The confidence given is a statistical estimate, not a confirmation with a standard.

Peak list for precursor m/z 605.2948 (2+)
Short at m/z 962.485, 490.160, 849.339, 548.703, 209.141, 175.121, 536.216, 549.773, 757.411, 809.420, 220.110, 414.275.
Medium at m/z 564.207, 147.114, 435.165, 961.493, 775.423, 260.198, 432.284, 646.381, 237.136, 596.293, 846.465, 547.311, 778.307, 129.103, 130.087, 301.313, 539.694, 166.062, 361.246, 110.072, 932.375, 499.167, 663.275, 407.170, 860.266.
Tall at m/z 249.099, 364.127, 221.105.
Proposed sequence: (pyro)-QHDAEVDATLK
Reliability: very strong
Other contenders: none found
Precursor mass error: +6.4 ppm; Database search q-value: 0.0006; Source protein: Collagen alpha-1(II) chain (COL2A1, P02458); Protein's organism: Homo sapiens; Neutral mass: 1208.575 Da; Order not fixed by the main ion series: none
What each peak is: y1 (147.114), y2 (260.198), y3 (361.246), y4 (432.284), y5 (547.311), y6 (646.381), y7 (775.423), y8 (846.465), y9 (961.493), y10²⁺ (549.773), b2 (249.099), b3 (364.127), b4 (435.165), b5 (564.207), b6 (663.275), b7 (778.307), b8 (849.339), y1-H2O (129.103), y1-NH3 (130.087), y4-H2O (414.275), y7-H2O (757.411), b9-H2O (932.375), a2 (221.105), a4 (407.170), a5 (536.216), p-H2O²⁺ (596.293), imm. H (110.072)

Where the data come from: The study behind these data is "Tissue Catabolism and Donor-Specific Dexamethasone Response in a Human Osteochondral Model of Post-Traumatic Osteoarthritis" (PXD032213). Source organism: Homo sapiens. Sample details: material: explant culture medium; clinical group: normal (Collins grade 0-1); treatment: no treatment; time: pooled medium days 3-21; medium: low-glucose phenol red-free DMEM. Protease for the digest: trypsin. The instrument was Q Exactive HF-X, and the fragmentation method was HCD.